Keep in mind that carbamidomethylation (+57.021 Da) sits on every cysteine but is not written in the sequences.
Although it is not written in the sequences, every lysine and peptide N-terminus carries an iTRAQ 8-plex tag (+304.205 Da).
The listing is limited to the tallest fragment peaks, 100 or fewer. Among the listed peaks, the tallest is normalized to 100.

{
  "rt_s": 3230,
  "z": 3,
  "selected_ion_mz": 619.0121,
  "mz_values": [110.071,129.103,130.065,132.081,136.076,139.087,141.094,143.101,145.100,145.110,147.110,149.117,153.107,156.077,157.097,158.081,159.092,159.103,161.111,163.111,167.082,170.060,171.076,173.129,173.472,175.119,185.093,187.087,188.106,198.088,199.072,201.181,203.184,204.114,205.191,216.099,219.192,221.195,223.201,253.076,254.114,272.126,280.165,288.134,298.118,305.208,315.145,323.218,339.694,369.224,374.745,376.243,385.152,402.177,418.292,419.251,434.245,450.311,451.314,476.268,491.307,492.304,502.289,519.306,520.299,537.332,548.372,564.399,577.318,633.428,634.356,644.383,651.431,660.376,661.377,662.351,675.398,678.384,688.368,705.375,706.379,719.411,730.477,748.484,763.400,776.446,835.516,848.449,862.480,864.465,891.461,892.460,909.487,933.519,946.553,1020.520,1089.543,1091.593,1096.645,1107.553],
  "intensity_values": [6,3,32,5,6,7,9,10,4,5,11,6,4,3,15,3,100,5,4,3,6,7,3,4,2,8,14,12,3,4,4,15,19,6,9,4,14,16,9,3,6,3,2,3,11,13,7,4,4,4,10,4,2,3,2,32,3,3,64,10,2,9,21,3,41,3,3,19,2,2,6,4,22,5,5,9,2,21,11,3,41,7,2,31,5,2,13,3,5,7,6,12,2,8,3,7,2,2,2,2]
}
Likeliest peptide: NTWWQSPSIK, probability 99%
Formula: C72[13C]14H131N21[15N]2O22; Monoisotopic mass: 1854.0249 Da; Backbone bonds with an ion: 9 of 9; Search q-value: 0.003; Neutral mass: 1854.014 Da
Explained peaks: 157.097 (int(SP-CO)) | 159.092 (imm W) | 167.082 (int(SP-H2O)) | 185.093 (int(SP)) | 198.088 (int(QS-H2O)) | 216.099 (int(QS)) | 288.134 (int(TW)) | 315.145 (int(WQ)) | 374.745 (y4++) | 402.177 (int(WQS)) | 419.251 (b1) | 451.314 (y1) | 492.304 (a2) | 502.289 (b2-H2O) | 520.299 (b2) | 564.399 (y2) | 633.428 (y3-H2O) | 651.431 (y3) | 678.384 (a3) | 688.368 (b3-H2O) | 706.379 (b3) | 730.477 (y4-H2O) | 748.484 (y4) | 835.516 (y5) | 864.465 (a4) | 892.460 (b4) | 946.553 (y6-NH3) | 1020.520 (b5) | 1089.543 (b6-H2O) | 1107.553 (b6)

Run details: The sample is from Sus scrofa domesticus. Sample conditions: run type: fraction series; strain: Duroc x Landrace x Large White crossbred; material: longissimus dorsi skeletal muscle; multiplexed diets: control (1.31% lysine), lysine deficiency (0.83% lysine), lysine rescue, pooled reference; fraction: 8. Proteins were cut into peptides with trypsin. The instrument in this experiment was Orbitrap Fusion; ions were fragmented by HCD.